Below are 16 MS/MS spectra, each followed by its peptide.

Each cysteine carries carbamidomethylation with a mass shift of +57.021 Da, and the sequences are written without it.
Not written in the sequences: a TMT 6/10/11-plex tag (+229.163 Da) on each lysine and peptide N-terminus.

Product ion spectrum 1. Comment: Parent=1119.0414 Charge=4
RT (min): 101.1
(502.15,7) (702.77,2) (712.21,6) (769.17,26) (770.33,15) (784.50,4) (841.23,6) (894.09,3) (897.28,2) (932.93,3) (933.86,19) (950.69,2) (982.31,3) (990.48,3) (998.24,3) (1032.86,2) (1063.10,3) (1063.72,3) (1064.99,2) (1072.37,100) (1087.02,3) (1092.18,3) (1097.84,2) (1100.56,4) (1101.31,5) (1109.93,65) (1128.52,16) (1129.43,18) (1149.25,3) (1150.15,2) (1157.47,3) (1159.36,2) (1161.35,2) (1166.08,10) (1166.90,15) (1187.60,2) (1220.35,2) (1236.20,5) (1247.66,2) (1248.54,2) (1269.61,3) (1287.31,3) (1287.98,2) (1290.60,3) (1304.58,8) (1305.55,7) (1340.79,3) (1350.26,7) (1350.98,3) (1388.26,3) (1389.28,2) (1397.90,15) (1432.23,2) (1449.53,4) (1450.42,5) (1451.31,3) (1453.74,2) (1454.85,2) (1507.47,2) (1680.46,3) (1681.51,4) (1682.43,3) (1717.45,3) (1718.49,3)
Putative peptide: LVSMNEEEGADYINANYIPGYNSPQEYIATQGPLPETR
Posterior probability: 0.90
Marked peaks: 502.15 (y4), 712.21 (y6), 769.17 (y7), 897.28 (y8), 998.24 (y9), 1109.93 (y20 2+), 1166.08 (y21 2+), 1247.66 (y22 2+), 1304.58 (y23 2+), 1453.74 (y26 2+), 1161.35 (b8), 933.86 (b15 2+), 1072.37 (b17 2+), 1128.52 (b18 2+), 770.33 (y7 isotope)

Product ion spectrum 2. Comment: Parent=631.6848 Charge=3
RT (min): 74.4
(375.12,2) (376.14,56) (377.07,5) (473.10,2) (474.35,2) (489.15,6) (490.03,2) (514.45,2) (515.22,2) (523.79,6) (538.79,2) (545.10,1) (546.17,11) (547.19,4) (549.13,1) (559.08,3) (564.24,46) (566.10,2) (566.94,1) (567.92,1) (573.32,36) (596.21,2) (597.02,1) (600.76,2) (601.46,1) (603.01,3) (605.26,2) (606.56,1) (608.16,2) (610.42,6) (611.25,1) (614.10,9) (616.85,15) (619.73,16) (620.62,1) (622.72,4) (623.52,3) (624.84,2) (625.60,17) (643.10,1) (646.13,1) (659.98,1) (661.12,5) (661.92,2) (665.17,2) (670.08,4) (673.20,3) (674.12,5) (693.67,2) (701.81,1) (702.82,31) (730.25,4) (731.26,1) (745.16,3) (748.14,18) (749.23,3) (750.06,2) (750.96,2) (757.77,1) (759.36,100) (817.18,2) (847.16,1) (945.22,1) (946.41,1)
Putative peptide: DPEVFQTVSDGLK
Posterior probability: 0.99
Marked peaks: 376.14 (y1), 489.15 (y2), 546.17 (y3), 661.12 (y4), 748.14 (y5), 670.08 (b4), 523.79 (b7 2+), 573.32 (b8 2+), 616.85 (b9 2+), 674.12 (b10 2+), 702.82 (b11 2+), 759.36 (b12 2+), 730.25 (y5-H2O), 564.24 (b8-H2O 2+), 665.17 (b10-H2O 2+), 625.60 (precursor-H2O 3+), 377.07 (y1 isotope), 490.03 (y2 isotope), 547.19 (y3 isotope), 661.92 (y4 isotope), 731.26 (y5-H2O isotope), 749.23 (y5 isotope)

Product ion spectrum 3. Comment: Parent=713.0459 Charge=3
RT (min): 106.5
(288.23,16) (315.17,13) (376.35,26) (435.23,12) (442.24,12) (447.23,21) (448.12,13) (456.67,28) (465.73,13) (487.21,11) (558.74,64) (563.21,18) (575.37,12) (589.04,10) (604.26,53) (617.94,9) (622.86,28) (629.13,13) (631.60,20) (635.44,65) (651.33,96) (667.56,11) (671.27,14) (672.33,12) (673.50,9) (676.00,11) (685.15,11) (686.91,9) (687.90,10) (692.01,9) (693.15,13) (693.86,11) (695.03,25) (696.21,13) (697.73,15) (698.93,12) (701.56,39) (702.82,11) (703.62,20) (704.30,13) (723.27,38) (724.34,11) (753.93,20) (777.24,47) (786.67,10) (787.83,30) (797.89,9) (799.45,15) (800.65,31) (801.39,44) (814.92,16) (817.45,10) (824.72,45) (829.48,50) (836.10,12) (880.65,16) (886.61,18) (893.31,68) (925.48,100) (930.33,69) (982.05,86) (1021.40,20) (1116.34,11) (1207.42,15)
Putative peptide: LVACGSIWQGICQFLR
Posterior probability: 0.99
Marked peaks: 288.23 (y2), 435.23 (y3), 563.21 (y4), 723.27 (y5), 893.31 (y7), 447.23 (y7 2+), 1021.40 (y8), 1207.42 (y9), 604.26 (y9 2+), 704.30 (y11 2+), 442.24 (b2), 817.45 (b6), 930.33 (b7), 1116.34 (b8), 558.74 (b8 2+), 622.86 (b9 2+), 651.33 (b10 2+), 787.83 (b12 2+), 925.48 (b14 2+), 982.05 (b15 2+), 315.17 (a1), 724.34 (y5 isotope)

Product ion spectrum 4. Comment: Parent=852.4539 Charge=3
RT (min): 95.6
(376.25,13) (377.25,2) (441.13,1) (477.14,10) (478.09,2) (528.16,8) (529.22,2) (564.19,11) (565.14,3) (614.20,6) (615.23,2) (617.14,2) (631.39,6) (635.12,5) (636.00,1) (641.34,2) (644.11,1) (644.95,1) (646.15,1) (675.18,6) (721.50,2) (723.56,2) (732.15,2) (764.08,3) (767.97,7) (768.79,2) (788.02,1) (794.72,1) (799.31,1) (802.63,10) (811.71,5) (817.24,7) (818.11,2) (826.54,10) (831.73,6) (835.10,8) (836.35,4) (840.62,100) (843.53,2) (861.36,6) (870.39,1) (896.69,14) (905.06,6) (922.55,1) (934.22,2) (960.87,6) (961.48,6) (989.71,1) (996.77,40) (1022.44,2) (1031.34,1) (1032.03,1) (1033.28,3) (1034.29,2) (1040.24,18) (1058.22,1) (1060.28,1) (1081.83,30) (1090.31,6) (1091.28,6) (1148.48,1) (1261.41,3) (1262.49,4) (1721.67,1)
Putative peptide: SLIFDEVDLSDASVAEASTK
Posterior probability: 0.90
Marked peaks: 376.25 (y1), 477.14 (y2), 564.19 (y3), 635.12 (y4), 835.10 (y6), 1033.28 (b7), 1261.41 (b9), 631.39 (b9 2+), 767.97 (b12 2+), 896.69 (b15 2+), 960.87 (b16 2+), 996.77 (b17 2+), 1040.24 (b18 2+), 1090.31 (b19 2+), 817.24 (y6-H2O), 1081.83 (b19-H2O 2+), 377.25 (y1 isotope), 478.09 (y2 isotope), 565.14 (y3 isotope), 636.00 (y4 isotope), 818.11 (y6-H2O isotope), 1034.29 (b7 isotope)

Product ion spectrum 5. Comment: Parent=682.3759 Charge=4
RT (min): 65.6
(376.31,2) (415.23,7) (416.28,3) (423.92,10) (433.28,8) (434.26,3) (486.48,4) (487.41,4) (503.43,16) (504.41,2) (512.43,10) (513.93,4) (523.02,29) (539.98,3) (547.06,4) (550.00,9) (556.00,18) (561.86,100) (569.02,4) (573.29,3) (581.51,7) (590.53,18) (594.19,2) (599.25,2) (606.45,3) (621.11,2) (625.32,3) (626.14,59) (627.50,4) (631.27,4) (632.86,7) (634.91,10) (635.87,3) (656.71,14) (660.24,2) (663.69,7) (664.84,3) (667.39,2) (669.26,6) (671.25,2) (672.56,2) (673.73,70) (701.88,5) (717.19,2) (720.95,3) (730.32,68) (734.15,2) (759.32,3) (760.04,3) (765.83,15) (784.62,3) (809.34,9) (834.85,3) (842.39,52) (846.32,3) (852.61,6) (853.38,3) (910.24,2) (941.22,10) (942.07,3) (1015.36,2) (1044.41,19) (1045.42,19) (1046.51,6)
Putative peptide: TEDAYTISSAGKPTPSTQGK
Posterior probability: 0.99
Marked peaks: 376.31 (y1), 433.28 (y2), 846.32 (y6), 423.92 (y6 2+), 1044.41 (y8), 523.02 (y8 2+), 730.32 (y10 2+), 765.83 (y11 2+), 852.61 (y13 2+), 809.34 (b5), 512.43 (b7 2+), 556.00 (b8 2+), 634.91 (b10 2+), 842.39 (b12 2+), 941.22 (b14 2+), 626.14 (b10-H2O 2+), 434.26 (y2 isotope)

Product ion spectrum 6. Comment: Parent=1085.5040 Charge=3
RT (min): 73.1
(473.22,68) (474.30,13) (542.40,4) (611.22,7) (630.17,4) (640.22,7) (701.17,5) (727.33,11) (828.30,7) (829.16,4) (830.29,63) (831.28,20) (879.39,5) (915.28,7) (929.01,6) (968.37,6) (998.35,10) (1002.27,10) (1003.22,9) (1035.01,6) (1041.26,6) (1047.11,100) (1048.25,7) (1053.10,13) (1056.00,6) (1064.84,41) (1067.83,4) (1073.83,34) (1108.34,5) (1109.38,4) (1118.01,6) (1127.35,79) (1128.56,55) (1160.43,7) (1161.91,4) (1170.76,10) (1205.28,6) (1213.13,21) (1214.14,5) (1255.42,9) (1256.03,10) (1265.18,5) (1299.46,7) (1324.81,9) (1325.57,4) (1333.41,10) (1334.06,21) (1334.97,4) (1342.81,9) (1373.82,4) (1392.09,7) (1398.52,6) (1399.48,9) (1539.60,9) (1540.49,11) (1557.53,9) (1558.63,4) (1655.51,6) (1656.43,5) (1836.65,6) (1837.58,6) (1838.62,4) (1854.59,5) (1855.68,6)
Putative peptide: EAAEAEPAEPSSPAAEAEGASASSTSS[+79.9663]PK
Posterior probability: 0.95
Marked peaks: 473.22 (y2), 640.22 (y3), 727.33 (y4), 828.30 (y5), 915.28 (y6), 1002.27 (y7), 1160.43 (y9), 929.01 (y17 2+), 1064.84 (y20 2+), 1213.13 (y23 2+), 630.17 (b4), 701.17 (b5), 830.29 (b6), 998.35 (b8), 1398.52 (b12), 1170.76 (b23 2+), 542.40 (y3-H3PO4), 1118.01 (b22-H2O 2+), 1255.42 (b25-H2O 2+), 1342.81 (b27-H3PO4 2+), 1127.35 (b9 or b22 2+), 1399.48 (y12-H2O or y28-H3PO4 2+), 1053.10 (precursor-H3PO4 3+), 474.30 (y2 isotope), 829.16 (y5 isotope), 831.28 (b6 isotope)

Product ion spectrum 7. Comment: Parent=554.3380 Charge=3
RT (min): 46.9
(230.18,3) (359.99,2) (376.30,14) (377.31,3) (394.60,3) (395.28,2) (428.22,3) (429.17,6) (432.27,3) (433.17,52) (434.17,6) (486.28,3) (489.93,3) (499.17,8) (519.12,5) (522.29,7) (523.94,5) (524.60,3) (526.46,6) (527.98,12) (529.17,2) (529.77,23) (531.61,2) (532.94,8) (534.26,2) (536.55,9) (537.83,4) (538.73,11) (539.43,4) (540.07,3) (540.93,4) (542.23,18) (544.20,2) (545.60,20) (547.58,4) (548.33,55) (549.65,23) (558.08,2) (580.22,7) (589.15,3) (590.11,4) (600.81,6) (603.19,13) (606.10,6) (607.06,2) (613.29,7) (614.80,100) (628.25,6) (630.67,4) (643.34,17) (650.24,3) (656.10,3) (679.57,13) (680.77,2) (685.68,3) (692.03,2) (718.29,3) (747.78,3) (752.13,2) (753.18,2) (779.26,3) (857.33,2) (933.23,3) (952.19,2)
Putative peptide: TVVVTGANSGIGK
Posterior probability: 0.99
Marked peaks: 376.30 (y1), 433.17 (y2), 603.19 (y4), 628.25 (b4), 529.77 (b9 2+), 614.80 (b11 2+), 643.34 (b12 2+), 549.65 (b10-H2O 2+ or b10-NH3 2+), 548.33 (precursor-H2O 3+), 377.31 (y1 isotope), 434.17 (y2 isotope)

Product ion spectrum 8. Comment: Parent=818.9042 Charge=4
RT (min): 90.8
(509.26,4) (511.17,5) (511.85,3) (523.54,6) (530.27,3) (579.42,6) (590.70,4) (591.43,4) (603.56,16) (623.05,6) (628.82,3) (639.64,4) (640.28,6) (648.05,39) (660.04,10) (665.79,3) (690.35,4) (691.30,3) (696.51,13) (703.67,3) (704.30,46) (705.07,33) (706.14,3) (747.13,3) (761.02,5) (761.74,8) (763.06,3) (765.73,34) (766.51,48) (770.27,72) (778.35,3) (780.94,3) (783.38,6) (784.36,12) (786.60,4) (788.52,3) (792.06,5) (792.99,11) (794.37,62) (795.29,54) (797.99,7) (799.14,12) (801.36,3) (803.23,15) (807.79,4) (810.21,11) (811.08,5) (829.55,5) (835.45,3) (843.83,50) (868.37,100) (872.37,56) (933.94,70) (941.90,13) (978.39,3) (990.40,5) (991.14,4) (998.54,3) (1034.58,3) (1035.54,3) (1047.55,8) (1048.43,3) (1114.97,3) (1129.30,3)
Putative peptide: DM[+15.9949]HGDSEYNIMFGPDICGPGTKK
Posterior probability: 0.99
Marked peaks: 603.56 (y7 2+), 660.04 (y8 2+), 794.37 (y11 2+), 868.37 (y12 2+), 933.94 (y13 2+), 1047.55 (y15 2+), 801.36 (b5), 648.05 (b9 2+), 704.30 (b10 2+), 770.27 (b11 2+), 843.83 (b12 2+), 872.37 (b13 2+), 784.36 (b5-NH3)

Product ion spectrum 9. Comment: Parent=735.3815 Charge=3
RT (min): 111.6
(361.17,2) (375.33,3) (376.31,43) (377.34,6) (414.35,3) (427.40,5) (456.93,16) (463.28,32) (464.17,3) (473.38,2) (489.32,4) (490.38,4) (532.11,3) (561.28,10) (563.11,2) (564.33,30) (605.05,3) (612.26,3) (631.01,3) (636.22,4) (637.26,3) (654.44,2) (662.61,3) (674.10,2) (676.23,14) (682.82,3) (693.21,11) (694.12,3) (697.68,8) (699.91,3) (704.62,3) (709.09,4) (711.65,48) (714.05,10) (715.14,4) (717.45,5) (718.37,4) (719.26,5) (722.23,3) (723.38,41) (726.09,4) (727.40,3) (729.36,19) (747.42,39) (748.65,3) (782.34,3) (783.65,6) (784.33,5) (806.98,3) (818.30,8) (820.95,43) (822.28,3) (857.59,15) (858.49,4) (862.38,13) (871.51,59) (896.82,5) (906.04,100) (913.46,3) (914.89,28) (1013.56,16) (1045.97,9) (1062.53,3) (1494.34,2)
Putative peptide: LAFPCPFCEAAFTSK
Posterior probability: 0.99
Marked peaks: 376.31 (y1), 463.28 (y2), 564.33 (y3), 782.34 (y5), 427.40 (y6 2+), 822.28 (y12 2+), 414.35 (b2), 561.28 (b3), 818.30 (b5), 1062.53 (b7), 676.23 (b9 2+), 747.42 (b11 2+), 820.95 (b12 2+), 871.51 (b13 2+), 914.89 (b14 2+), 862.38 (b13-H2O 2+), 906.04 (b14-H2O 2+), 711.65 (b10 2+ or y4), 729.36 (precursor-H2O 3+), 377.34 (y1 isotope), 464.17 (y2 isotope)

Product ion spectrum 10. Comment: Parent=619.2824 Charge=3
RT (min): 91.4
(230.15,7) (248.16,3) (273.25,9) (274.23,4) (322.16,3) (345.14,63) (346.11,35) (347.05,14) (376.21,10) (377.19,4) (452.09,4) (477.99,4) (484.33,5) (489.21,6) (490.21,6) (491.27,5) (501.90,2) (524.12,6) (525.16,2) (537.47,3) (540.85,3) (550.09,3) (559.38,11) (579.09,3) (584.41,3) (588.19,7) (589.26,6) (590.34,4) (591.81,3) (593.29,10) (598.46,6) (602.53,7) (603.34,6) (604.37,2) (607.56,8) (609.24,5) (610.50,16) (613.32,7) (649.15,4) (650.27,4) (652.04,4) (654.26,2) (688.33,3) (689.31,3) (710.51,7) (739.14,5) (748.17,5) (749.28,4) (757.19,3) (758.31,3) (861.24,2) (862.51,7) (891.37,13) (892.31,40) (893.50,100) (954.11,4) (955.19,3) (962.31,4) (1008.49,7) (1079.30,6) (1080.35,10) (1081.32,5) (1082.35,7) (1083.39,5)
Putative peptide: DFSPYDYSQSDFR
Posterior probability: 0.90
Marked peaks: 322.16 (y2), 524.12 (y4), 345.14 (b1), 559.38 (b7 2+), 525.16 (y4 isotope)

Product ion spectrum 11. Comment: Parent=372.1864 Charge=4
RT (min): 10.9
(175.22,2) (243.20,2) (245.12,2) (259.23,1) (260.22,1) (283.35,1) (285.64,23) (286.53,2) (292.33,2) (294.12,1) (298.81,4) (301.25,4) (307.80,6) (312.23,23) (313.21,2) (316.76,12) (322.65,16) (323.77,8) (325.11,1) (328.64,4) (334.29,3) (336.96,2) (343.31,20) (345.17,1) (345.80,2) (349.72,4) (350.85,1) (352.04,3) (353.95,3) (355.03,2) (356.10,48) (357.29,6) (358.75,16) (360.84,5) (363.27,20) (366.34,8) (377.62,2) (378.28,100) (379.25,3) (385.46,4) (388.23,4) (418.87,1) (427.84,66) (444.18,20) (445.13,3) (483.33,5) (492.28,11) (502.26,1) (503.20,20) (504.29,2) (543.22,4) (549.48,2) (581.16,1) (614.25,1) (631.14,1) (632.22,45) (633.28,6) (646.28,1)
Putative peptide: ASDEVGDRDHR
Posterior probability: 0.99
Marked peaks: 175.22 (y1), 312.23 (y2), 349.72 (y5 2+), 378.28 (y6 2+), 427.84 (y7 2+), 285.64 (y7 3+), 492.28 (y8 2+), 301.25 (b1), 388.23 (b2), 503.20 (b3), 632.22 (b4), 316.76 (b4 2+), 366.34 (b5 2+), 504.29 (b3 isotope), 633.28 (b4 isotope)

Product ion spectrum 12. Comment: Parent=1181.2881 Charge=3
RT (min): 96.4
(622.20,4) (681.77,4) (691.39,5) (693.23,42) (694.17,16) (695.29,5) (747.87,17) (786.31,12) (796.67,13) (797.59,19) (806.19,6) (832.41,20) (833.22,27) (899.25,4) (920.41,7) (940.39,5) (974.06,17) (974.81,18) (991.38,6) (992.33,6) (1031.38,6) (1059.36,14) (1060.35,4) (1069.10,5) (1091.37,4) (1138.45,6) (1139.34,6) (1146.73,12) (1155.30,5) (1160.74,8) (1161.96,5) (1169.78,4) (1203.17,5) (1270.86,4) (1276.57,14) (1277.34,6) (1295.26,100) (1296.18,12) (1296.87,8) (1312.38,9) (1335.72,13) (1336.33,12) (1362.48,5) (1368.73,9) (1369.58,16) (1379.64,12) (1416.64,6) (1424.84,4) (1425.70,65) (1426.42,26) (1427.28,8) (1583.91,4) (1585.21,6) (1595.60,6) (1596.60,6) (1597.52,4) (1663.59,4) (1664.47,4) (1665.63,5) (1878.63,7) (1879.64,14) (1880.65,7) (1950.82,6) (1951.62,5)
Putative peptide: QQGAGDLCPSHLVAPADLGSSLFANIPGYK
Posterior probability: 0.90
Marked peaks: 693.23 (y4), 920.41 (y6), 991.38 (y7), 1425.70 (y11), 786.31 (b6), 899.25 (b7), 1059.36 (b8), 747.87 (b12 2+), 1663.59 (b14), 832.41 (b14 2+), 974.06 (b17 2+), 1276.57 (b23 2+), 1368.73 (b25 2+), 1369.58 (y24-H2O 2+), 1362.48 (b11-H2O), 1031.38 (a8), 694.17 (y4 isotope), 1060.35 (b8 isotope), 1664.47 (b14 isotope)

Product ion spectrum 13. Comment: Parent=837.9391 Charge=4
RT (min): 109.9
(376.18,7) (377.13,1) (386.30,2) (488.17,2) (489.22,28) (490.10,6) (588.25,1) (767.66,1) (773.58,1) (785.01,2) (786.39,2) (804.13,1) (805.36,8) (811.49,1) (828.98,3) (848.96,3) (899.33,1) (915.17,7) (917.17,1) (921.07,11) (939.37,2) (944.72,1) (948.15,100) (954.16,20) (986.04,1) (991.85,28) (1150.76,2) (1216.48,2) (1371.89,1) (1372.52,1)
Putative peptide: KAIPAGCGDEEEEEEESILDTVLK
Posterior probability: 0.90
Marked peaks: 376.18 (y1), 489.22 (y2), 1216.48 (b18 2+), 377.13 (y1 isotope), 490.10 (y2 isotope)

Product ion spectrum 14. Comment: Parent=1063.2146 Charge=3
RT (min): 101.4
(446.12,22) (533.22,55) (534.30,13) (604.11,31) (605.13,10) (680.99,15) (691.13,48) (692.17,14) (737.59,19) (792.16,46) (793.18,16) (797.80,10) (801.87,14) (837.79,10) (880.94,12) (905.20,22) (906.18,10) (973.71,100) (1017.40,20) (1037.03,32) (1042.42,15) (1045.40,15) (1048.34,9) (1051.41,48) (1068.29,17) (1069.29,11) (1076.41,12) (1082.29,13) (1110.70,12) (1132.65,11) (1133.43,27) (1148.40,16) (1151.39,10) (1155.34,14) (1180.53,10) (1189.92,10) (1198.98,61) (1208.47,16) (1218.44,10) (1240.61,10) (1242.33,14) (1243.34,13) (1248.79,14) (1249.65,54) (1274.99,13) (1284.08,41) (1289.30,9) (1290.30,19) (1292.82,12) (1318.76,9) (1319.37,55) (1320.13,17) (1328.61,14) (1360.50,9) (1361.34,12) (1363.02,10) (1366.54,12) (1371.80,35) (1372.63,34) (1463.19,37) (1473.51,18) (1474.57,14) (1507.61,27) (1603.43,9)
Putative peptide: SGTISTSAAAAAAALEASNASSYLTSASSLAR
Posterior probability: 0.90
Marked peaks: 446.12 (y4), 533.22 (y5), 604.11 (y6), 691.13 (y7), 792.16 (y8), 905.20 (y9), 1068.29 (y10), 1155.34 (y11), 1242.33 (y12), 1076.41 (b10), 1218.44 (b12), 1289.30 (b13), 1360.50 (b14), 1473.51 (b15), 801.87 (b16 2+), 880.94 (b18 2+), 973.71 (b20 2+), 1198.98 (b24 2+), 1292.82 (b26 2+), 1371.80 (b28 2+), 1051.41 (b22-H2O 2+ or y10-NH3), 534.30 (y5 isotope), 605.13 (y6 isotope), 692.17 (y7 isotope), 906.18 (y9 isotope), 1069.29 (y10 isotope), 1243.34 (y12 isotope), 1474.57 (b15 isotope)

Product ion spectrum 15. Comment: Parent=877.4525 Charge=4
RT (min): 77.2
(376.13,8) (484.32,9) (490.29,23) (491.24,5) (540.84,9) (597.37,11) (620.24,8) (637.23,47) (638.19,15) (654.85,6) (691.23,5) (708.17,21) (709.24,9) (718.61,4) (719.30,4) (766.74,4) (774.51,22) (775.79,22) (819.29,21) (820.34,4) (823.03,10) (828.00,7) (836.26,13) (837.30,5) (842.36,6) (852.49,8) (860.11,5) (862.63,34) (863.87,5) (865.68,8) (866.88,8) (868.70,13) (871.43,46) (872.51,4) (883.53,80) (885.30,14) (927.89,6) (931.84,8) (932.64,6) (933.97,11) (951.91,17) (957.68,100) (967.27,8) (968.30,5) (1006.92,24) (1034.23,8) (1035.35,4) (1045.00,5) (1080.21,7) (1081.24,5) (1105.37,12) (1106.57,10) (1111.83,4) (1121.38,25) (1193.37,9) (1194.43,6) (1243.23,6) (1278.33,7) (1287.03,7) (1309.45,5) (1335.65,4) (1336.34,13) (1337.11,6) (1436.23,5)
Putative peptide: HEDEQVLLDQNSQPPPPSPFSVQAFNK
Posterior probability: 0.99
Marked peaks: 376.13 (y1), 490.29 (y2), 637.23 (y3), 708.17 (y4), 836.26 (y5), 774.51 (y12 2+), 823.03 (y13 2+), 871.43 (y14 2+), 967.27 (b6), 484.32 (b6 2+), 1080.21 (b7), 540.84 (b7 2+), 1193.37 (b8), 597.37 (b8 2+), 654.85 (b9 2+), 775.79 (b11 2+), 883.53 (b13 2+), 931.84 (b14 2+), 1121.38 (b18 2+), 1243.23 (b20 2+), 1336.34 (b22 2+), 620.24 (y3-NH3), 691.23 (y4-NH3), 1335.65 (y10-H2O), 819.29 (b12 2+ or y5-NH3), 491.24 (y2 isotope), 638.19 (y3 isotope), 709.24 (y4 isotope), 837.30 (y5 isotope), 968.30 (b6 isotope), 1081.24 (b7 isotope), 1194.43 (b8 isotope)

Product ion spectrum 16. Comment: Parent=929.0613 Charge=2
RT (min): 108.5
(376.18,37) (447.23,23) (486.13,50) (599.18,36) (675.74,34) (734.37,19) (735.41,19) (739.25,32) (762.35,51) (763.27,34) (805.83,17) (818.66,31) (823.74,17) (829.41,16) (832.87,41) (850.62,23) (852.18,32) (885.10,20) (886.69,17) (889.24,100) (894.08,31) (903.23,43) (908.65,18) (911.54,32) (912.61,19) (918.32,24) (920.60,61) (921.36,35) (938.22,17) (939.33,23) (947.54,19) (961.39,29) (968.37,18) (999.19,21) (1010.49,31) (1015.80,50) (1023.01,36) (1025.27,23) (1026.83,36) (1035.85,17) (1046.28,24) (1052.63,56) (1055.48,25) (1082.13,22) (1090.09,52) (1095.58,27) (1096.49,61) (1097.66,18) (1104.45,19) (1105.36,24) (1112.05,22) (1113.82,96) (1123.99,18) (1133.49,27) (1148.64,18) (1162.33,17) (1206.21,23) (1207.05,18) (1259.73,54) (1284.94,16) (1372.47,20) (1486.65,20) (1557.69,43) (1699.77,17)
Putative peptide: AANIYPLSLLLNLGR
Posterior probability: 0.90
Marked peaks: 1095.58 (y10), 486.13 (b3), 599.18 (b4), 762.35 (b5), 734.37 (a5)

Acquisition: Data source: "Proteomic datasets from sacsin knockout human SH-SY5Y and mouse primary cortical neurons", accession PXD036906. The specimen is from Mus musculus. Protein cleavage by trypsin. Precursors were fragmented using CID. Fragment tolerance: 0.5 m/z.